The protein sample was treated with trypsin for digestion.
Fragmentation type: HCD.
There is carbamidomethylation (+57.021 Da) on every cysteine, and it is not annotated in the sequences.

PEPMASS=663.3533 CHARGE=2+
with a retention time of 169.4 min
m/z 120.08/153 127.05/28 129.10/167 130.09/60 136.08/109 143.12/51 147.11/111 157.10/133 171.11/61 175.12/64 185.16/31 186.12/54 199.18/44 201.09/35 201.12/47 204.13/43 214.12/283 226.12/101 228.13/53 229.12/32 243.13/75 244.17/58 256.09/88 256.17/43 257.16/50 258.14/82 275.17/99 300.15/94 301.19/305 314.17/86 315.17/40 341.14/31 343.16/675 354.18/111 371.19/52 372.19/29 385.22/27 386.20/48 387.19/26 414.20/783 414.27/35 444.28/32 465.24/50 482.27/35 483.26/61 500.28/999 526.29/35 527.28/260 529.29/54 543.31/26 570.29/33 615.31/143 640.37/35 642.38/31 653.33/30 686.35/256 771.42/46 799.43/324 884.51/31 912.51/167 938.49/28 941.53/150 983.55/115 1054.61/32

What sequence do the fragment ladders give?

Precursor at m/z 663.3533 and 2+, hence neutral mass 1324.692 Da.

From the C-terminus, the y series, with water plus one proton (19.018) as its origin:
y1 147.11: +128.09 = K
y2 275.17: +128.06 = Q
y4 500.28: +225.11 = a mass that would fit P + Q
y5 615.31: +115.03 = D
y6 686.35: +71.04 = A
y7 799.43: +113.08 = L/I
y8 912.51: +113.08 = L/I
y9 983.55: +71.04 = A
Intact peptide (MH+) less the final y ion: 342.15 = an open gap

b ladder, read from the N-terminal end, beginning with a proton (1.007):
b2 214.12: +213.11 = a mass that would fit G + R, or N + V
b3 343.16: +129.04 = E
b4 414.20: +71.04 = A
b5 527.28: +113.08 = L/I

Putting the steps together: <gap 213.11>EALLAD<gap 225.11>QK. This is not a full sequence. Leu and Ile weigh the same, so both are written L.

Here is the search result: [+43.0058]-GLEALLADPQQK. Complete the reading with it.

The gap of 213.11 is [+43.0058]-GL, calculated 213.111.
The gap of 225.11 is PQ, calculated 225.111.
Peptide mass: 1324.699 Da (calculated).

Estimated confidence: 0.99
Assignments: 500.28 (y4+), 414.20 (b4+), 343.16 (b3+), 799.43 (y7+), 214.12 (b2+), 527.28 (b5+), 686.35 (y6+), 129.10 (y1-H2O+), 912.51 (y8+), 615.31 (y5+), 983.55 (y9+), 354.18 (PQQ internal), 147.11 (y1+), 226.12 (PQ internal), 275.17 (y2+), 300.15 (LAD internal), 314.17 (LEA internal), 258.14 (y2-NH3+), 243.13 (LE internal), 483.26 (y4-NH3+), 130.09 (y1-NH3+), 186.12 (a2+), 257.16 (y2-H2O+), 386.20 (y3-NH3+), 315.17 (a3+), 201.09 (EA internal), 482.27 (y4-H2O+), 341.14 (DPQ internal), 385.22 (y3-H2O+)